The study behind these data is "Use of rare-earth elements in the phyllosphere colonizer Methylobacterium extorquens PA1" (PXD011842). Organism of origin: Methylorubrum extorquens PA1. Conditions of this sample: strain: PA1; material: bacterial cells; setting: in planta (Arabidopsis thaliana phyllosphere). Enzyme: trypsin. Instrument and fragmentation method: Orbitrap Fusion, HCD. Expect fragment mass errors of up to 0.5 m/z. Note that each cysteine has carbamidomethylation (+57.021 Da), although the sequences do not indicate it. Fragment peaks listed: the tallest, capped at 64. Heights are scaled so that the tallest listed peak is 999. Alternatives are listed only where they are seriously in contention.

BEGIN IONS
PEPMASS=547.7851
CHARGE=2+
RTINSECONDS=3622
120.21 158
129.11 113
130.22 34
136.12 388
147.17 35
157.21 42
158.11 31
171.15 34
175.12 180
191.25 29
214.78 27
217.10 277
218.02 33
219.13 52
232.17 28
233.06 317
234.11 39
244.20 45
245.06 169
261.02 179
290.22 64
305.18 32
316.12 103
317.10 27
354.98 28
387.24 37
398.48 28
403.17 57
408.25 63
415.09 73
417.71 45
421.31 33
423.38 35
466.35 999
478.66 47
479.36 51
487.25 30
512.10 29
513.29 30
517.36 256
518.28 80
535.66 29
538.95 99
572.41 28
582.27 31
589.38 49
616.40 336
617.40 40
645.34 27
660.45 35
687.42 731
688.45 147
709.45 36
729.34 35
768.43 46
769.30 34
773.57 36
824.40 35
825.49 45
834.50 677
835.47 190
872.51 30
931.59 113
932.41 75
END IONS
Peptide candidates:
1. YPFAVNLDR [99%]
Formula: C51H75N13O14
Observed mass: 1093.556 Da
Order not shown by the fragments: N6-L7
Marked peaks: 175.12: y1 | 290.22: y2 | 517.36: y4 | 616.40: y5 | 687.42: y6 | 834.50: y7 | 931.59: y8 | 466.35: y8++ | 261.02: b2 | 408.25: b3 | 479.36: b4 | 157.21: y1-H2O | 233.06: a2 | 538.95: precursor-H2O++ | 120.21: imm(F) | 518.28: y4 M+1 | 617.40: y5 M+1 | 688.45: y6 M+1 | 835.47: y7 M+1 | 932.41: y8 M+1